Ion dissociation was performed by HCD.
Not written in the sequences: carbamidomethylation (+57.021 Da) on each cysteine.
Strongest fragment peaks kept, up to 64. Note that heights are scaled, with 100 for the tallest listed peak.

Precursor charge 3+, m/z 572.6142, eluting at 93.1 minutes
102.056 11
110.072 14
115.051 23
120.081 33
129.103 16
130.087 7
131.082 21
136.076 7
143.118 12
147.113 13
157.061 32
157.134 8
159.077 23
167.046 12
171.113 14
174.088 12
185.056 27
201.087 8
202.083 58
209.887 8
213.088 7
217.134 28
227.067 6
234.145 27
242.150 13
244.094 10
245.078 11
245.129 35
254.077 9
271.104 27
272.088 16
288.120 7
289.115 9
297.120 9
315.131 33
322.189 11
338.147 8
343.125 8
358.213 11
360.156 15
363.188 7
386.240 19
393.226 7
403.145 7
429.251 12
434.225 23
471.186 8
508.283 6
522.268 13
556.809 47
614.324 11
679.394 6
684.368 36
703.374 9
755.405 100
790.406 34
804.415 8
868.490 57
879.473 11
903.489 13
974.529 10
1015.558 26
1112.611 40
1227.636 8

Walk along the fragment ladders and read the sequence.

With a charge of 3+, the precursor at m/z 572.6142 amounts to 1714.821 Da as a neutral molecule.

y ladder as read from the C-terminus, with water plus a proton (19.018) as the base:
y1 147.113: +128.095 = K
y2 234.145: +87.032 = S
y3 363.188: +129.043 = E
y4 434.225: +71.037 = A
y6 684.368: +250.143 = a gap that fits H + L/I (order open)
y7 755.405: +71.037 = A
y8 868.490: +113.085 = L/I
y9 1015.558: +147.068 = F
y10 1112.611: +97.053 = P
y11 1227.636: +115.025 = D
Gap between the last y ion and the whole peptide (MH+): 488.19 = unidentified residues

b ladder, read from the N-terminal end, beginning with a proton (1.007):
b2 202.083: +201.076 = a gap that fits N + S (order open)
b3 289.115: +87.032 = S
b4 360.156: +71.041 = A

The complement of y 1227.636 lies 129.04 from b 360.156: E

These singly charged ions give only part of the sequence: [201.076]SAEDPFLA[250.143]AESK. Read L as L or I.

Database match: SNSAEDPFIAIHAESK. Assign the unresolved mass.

The gap of 201.076 is SN, calculated 201.075.
The gap of 250.143 is IH, calculated 250.143.
Whole peptide: calculated 1714.816 Da, measured 1714.821.

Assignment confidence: confident, 99%
Marked peaks:
102.056,Imm-E
110.072,Imm-H
120.081,Imm-F
129.103,y(1)-H2O
130.087,y(1)-NH3
131.082,int. SA-CO
147.113,y(1)
159.077,int. SA
174.088,a(2)
185.056,b(2)-NH3
201.087,int. AE
202.083,b(2)
213.088,int. DP
217.134,int. PF-CO
227.067,int. ED-H2O
234.145,y(2)
245.078,int. ED
245.129,int. PF
271.104,b(3)-H2O
272.088,b(3)-NH3
288.120,int. SAE
289.115,b(3)
322.189,int. AIH
338.147,int. HAE
343.125,b(4)-NH3
358.213,int. PFI
360.156,b(4)
363.188,y(3)
393.226,int. AIHA
403.145,int. SAED
429.251,int. PFIA
434.225,y(4)
471.186,b(5)-H2O
508.283,y(9)^2
556.809,y(10)^2
614.324,y(11)^2
679.394,int. PFIAIH
684.368,y(6)
755.405,y(7)
868.490,y(8)
1015.558,y(9)
1112.611,y(10)
1227.636,y(11)